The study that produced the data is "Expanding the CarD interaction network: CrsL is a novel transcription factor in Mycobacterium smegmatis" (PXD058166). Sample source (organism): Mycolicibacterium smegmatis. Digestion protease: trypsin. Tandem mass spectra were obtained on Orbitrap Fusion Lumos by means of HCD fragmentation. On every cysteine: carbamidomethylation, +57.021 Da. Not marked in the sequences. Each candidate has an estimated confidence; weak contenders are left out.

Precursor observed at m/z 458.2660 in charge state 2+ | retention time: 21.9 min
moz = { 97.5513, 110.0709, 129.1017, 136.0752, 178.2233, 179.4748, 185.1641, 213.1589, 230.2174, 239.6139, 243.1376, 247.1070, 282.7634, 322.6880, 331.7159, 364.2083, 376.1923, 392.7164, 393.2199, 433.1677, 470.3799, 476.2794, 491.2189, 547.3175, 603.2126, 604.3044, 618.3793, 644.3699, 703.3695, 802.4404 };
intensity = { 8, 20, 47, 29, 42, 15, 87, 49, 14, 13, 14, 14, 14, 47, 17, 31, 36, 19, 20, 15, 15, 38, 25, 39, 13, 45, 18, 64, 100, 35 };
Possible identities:
- IVVIDSNR (0.99)
Modified residues: none; Elemental formula: C39H70N12O13; Calculated monoisotopic mass: 914.5185 Da; Precursor mass error: -1.2 ppm; Matched intensity: 42%; Cleavages seen: 5 of 7; Neutral mass: 914.517 Da; Residues whose order the peaks leave open: S6-R8
Ions assigned:
- 185.1641: a2
- 213.1589: b2
- 376.1923: y3
- 392.7164: y7-H2O^2
- 491.2189: y4
- 604.3044: y5
- 703.3695: y6
- 802.4404: y7